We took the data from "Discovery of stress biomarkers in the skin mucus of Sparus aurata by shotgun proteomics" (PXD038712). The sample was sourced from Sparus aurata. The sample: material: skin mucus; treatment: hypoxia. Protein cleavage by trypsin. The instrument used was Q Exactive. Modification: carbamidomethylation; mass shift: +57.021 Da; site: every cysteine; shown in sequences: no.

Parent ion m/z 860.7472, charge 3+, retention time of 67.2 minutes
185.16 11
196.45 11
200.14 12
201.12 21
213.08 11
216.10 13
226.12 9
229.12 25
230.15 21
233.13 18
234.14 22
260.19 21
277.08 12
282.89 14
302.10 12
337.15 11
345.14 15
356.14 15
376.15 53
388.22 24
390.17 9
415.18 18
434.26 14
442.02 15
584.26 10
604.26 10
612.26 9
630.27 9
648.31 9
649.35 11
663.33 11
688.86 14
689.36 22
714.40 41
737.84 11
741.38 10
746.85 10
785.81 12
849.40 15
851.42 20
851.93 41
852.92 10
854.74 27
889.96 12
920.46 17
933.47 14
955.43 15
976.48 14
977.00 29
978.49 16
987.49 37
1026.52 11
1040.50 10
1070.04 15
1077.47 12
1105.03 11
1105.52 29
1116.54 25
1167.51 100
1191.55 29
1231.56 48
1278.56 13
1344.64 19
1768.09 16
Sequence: ENKEELQELATKPDYENDSLSK
Conf.: 0.90
PTMs: none | Theoretical neutral mass: 2579.2239 Da | Mass error: -1.6 ppm | Explained intensity: 22% | Bond coverage: 9 of 21 | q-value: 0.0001 | Protein: RNA helicase (IFIH1, A0A671XWD1) | Neutral mass: 2579.220 Da
Fragment annotation: a2 216.10, y2 234.14, y4 434.26, y10(2+) 584.26, b5-18 612.26, b5 630.27, y11(2+) 648.31, y6 663.33, precursor-18(3+) 854.74, y8 955.43, y18(2+) 1040.50, y19(2+) 1105.03, y10 1167.51